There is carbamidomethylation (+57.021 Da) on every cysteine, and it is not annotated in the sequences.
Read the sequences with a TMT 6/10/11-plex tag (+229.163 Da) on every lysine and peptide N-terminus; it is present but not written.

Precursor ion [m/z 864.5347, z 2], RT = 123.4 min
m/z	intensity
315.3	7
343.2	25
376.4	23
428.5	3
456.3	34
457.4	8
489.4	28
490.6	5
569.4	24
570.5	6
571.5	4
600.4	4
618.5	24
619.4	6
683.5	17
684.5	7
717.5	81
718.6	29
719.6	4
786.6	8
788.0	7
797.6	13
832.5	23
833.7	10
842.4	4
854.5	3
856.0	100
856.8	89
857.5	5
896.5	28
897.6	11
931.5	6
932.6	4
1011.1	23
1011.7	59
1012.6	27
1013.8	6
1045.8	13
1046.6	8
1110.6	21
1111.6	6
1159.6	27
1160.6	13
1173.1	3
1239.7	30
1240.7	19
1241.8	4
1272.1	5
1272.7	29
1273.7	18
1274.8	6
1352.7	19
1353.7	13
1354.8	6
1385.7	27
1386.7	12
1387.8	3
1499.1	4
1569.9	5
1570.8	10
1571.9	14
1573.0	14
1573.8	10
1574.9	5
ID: LILNNVDVELK
Certainty: 0.99
Elemental formula: C73[13C]8H140N16[15N]2O22
Calculated monoisotopic mass: 1727.0599 Da
Precursor error: -2.9 ppm
Intensity explained: 67%
Bonds covered: 10 of 10
Neutral mass: 1727.055 Da
Residues whose order the peaks leave open: none
Annotation: 315.3 = a1; 343.2 = b1; 376.4 = y1; 456.3 = b2; 457.4 = b2 isotope; 489.4 = y2; 490.6 = y2 isotope; 569.4 = b3; 570.5 = b3 isotope; 600.4 = y3-H2O; 618.5 = y3; 619.4 = y3 isotope; 683.5 = b4; 684.5 = b4 isotope; 717.5 = y4; 718.6 = y4 isotope; 797.6 = b5; 832.5 = y5; 833.7 = y5 isotope; 896.5 = b6; 897.6 = b6 isotope; 931.5 = y6; 932.6 = y6 isotope; 1011.7 = b7; 1012.6 = b7 isotope; 1110.6 = b8; 1111.6 = b8 isotope; 1159.6 = y8; 1160.6 = y8 isotope; 1239.7 = b9; 1240.7 = b9 isotope; 1272.7 = y9; 1273.7 = y9 isotope; 1352.7 = b10; 1353.7 = b10 isotope; 1385.7 = y10; 1386.7 = y10 isotope

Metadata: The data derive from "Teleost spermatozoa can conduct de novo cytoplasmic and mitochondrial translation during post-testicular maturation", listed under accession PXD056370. The material is from Sparus aurata. The study asks whether gilthead seabream spermatozoa synthesise proteins during post-testicular maturation. Germ cells and spermatozoa at successive stages (testicular haploid germ cells, intratesticular, excurrent duct and ejaculated sperm) were compared by TMT quantitative proteomics, complemented by in vitro incubation, motility assays and polysome profiling. enzyme=trypsin. How were the ions fragmented? By CID. Low-resolution MS/MS; allow 0.5 m/z on fragment masses.